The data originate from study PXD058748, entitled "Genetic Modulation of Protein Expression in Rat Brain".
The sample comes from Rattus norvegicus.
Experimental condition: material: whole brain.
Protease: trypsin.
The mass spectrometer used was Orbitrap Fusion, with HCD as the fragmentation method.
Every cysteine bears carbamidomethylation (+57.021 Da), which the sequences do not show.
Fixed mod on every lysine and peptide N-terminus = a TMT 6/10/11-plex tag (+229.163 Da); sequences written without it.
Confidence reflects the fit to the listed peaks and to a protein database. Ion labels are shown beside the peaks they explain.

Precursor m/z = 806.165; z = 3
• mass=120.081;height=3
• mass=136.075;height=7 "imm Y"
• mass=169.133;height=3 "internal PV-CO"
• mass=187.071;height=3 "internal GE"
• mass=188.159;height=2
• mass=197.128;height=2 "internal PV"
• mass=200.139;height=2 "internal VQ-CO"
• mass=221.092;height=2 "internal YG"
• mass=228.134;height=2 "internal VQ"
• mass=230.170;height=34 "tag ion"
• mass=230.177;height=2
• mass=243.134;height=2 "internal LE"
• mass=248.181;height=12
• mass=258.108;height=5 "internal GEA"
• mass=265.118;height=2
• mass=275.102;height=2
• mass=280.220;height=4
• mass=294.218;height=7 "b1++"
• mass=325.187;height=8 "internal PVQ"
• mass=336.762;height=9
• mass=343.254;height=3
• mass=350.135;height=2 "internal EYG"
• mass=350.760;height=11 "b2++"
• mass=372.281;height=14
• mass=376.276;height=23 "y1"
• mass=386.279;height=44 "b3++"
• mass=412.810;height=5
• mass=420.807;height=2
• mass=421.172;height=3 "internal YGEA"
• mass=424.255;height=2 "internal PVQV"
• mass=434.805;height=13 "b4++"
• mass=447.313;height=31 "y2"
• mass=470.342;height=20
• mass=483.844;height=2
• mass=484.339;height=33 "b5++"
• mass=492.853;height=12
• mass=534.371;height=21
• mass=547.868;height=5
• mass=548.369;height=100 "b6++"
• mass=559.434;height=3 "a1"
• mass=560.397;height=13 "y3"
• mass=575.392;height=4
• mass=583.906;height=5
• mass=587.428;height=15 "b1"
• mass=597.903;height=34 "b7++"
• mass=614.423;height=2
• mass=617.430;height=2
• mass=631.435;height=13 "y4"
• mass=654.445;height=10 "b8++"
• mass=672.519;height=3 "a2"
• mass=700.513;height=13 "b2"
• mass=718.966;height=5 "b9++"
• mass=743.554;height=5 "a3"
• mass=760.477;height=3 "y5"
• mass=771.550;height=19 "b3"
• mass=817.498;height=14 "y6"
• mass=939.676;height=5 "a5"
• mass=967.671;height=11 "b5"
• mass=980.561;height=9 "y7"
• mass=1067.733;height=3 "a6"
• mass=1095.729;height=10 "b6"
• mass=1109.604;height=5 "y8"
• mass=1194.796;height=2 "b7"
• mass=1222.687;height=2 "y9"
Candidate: KLAPVQVLEYGEAIAK [confident]
PTMs: only the fixed ones; Elemental formula: C104[13C]12H193N22[15N]3O29; Intensity explained: 80%; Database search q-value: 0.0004; Observed mass: 2415.473 Da; Order not shown by the fragments: none